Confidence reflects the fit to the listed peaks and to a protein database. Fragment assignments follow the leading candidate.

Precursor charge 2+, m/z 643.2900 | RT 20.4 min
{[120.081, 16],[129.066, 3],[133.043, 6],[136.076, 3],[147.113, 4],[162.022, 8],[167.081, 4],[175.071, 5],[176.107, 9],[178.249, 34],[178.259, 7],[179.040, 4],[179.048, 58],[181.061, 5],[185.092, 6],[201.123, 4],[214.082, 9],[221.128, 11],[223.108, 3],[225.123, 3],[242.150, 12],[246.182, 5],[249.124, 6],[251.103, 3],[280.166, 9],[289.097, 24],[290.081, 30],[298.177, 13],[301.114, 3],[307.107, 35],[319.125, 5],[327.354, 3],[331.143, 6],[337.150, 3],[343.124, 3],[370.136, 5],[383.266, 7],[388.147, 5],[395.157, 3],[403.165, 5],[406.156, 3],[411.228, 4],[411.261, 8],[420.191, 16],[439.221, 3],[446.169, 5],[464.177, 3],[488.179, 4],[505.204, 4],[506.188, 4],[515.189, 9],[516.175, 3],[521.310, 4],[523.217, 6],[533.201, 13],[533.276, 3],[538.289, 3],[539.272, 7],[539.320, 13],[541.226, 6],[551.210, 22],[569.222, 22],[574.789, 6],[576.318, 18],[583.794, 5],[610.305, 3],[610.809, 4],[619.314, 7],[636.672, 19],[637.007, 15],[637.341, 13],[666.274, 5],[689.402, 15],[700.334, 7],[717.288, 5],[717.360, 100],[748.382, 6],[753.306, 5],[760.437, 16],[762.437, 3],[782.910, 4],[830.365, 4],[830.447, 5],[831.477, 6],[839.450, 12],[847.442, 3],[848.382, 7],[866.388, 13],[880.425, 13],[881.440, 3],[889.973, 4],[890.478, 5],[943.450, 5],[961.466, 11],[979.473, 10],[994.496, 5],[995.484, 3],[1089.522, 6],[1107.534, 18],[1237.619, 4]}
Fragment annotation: imm. C(cam) at 133.043, imm. Y at 136.076, PS-H2O internal at 167.081, b2 at 175.071, y1 at 179.048, PS internal at 185.092, SL internal at 201.123, b3-H2O at 214.082, SY-CO internal at 223.108, LQ internal at 242.150, SY internal at 251.103, PSL-H2O internal at 280.166, y2-H2O at 289.097, y2-NH3 at 290.081, PSL internal at 298.177, b4-H2O at 301.114, y2 at 307.107, b4 at 319.125, b5-H2O at 388.147, GSSY internal at 395.157, y3-NH3 at 403.165, b5 at 406.156, PSLL internal at 411.261, y3 at 420.191, y4 at 533.276, PSLLQ internal at 539.320, a6 at 541.226, b6-H2O at 551.210, b6 at 569.222, b7 at 666.274, y6-NH3 at 700.334, y6 at 717.360, b8 at 753.306, b9-H2O at 848.382, b9 at 866.388, y7 at 880.425, b10-H2O at 961.466, b10 at 979.473, b11-H2O at 1089.522, b11 at 1107.534
Ranking:
1. SSGSSYPSLLQC(cam) (99%)
PTMs: carbamidomethylation on C12; Molecular formula: C53H84N14O21S; Monoisotopic mass: 1284.5656 Da; Mass error: -0.1 ppm; Share of listed intensity explained: 57%; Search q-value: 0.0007; Protein match: Trypsin (P00761); Location: 134-145; Precursor neutral mass: 1284.565 Da

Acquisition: Source species: Homo sapiens. The digestion used trypsin. The mass spectrometer used was Orbitrap Fusion Lumos, with HCD as the fragmentation method.